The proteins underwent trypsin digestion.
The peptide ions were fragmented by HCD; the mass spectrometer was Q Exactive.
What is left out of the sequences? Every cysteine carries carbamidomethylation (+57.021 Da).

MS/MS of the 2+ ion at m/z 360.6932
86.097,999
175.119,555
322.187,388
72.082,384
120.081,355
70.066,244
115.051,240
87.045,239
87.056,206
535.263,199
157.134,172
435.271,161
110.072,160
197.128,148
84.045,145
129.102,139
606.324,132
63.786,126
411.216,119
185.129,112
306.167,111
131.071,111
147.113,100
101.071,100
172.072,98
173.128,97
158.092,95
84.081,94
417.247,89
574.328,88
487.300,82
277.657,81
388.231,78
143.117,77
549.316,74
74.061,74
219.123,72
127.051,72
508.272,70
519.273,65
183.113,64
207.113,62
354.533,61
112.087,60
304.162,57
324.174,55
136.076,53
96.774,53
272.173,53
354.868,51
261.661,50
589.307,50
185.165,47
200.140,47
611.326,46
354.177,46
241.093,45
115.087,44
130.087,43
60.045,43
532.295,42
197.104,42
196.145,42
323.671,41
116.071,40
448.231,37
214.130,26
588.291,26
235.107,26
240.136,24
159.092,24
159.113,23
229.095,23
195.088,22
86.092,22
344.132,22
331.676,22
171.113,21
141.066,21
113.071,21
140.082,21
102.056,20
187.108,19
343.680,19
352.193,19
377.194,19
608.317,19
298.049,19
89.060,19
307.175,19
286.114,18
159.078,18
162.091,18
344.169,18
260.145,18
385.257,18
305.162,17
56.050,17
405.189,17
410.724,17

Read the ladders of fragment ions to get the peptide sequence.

The 2+ precursor ion, m/z 360.6932, has neutral mass 719.372 Da.

y series, C-terminal end first, starting from the mass of water plus a proton (19.018):
y1 175.119: +156.101 = R
y2 322.187: +147.068 = F
y3 435.271: +113.084 = L/I
y4 549.316: +114.045 = N
Last y -> MH+ (whole peptide): 171.06 = possibly G + N (order not shown)

b ions, from the N-terminus, starting at a proton (1.007):
b 115.051: +114.044 = tentatively N, or G + G
b 172.072: +57.021 = G
b 286.114: +114.042 = N
Difference between MH+ less water and the last b ion: 416.25 = an unresolved gap

Reading, N- to C-terminus: [gap 114.044]GNLFR (unresolved stretches are given as masses). L stands for leucine or isoleucine, which have the same mass.

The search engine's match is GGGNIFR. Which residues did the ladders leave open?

114.044 = GG (calculated 114.043)
Its calculated mass is 719.371 Da, and the precursor gives 719.372.

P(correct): 95%
Annotated peaks: 175.12: y1+, 322.19: y2+, 435.27: y3+, 549.32: y4+, 115.05: b2+, 172.07: b3+, 286.11: b4+, 158.09: y1-NH3+, 305.16: y2-NH3+, 589.31: y5-NH3+, 323.67: y6-NH3++, 87.06: a2+, 229.10: int GGN, 86.10: imm(L/I), 112.09: imm(R-NH3), 120.08: imm(F)